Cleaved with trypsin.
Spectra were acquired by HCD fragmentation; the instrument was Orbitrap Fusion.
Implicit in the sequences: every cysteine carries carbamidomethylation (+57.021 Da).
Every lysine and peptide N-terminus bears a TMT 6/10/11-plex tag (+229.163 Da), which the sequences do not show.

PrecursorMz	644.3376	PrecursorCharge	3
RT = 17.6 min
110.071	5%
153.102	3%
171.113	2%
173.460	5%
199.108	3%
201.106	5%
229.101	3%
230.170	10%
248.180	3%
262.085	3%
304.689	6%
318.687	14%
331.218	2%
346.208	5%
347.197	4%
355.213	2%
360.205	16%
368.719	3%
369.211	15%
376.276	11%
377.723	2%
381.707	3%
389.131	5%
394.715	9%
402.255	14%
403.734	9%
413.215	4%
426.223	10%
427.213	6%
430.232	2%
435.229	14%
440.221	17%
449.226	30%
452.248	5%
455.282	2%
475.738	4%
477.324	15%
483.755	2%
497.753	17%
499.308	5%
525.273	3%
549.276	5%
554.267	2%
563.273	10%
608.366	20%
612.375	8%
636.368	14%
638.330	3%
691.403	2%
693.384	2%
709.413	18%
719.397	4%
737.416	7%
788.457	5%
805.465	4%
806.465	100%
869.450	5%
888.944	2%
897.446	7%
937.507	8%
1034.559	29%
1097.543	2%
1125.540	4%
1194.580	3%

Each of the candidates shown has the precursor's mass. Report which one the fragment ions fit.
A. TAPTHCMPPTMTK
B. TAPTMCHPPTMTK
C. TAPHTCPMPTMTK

C: TAPHTCPMPTMTK. Count the b and y ions that match: 19 for A, 13 for B and 23 for C.

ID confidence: confident, 99%
Peak identities: 110.071 is imm H | 171.113 is internal-PT-CO | 199.108 is internal-PT | 201.106 is internal-PM-CO | 229.101 is internal-PM | 230.170 is whole tag | 262.085 is internal-TC | 304.689 is y3^2 | 318.687 is b4^2 | 331.218 is b1 | 346.208 is y4-H2O^2 | 355.213 is y4^2 | 360.205 is b5-H2O^2 | 369.211 is b5^2 | 376.276 is y1 | 389.131 is internal-CPM | 402.255 is b2 | 403.734 is y5^2 | 440.221 is b6-H2O^2 | 449.226 is b6^2 | 477.324 is y2 | 497.753 is b7^2 | 499.308 is b3 | 554.267 is b8-H2O^2 | 563.273 is b8^2 | 608.366 is y3 | 636.368 is b4 | 638.330 is precursor-H2O^3 | 691.403 is y4-H2O | 709.413 is y4 | 719.397 is b5-H2O | 737.416 is b5 | 788.457 is y5-H2O | 806.465 is y5 | 869.450 is a6 | 897.446 is b6 | 937.507 is y6 | 1034.559 is y7 | 1097.543 is a8 | 1125.540 is b8 | 1194.580 is y8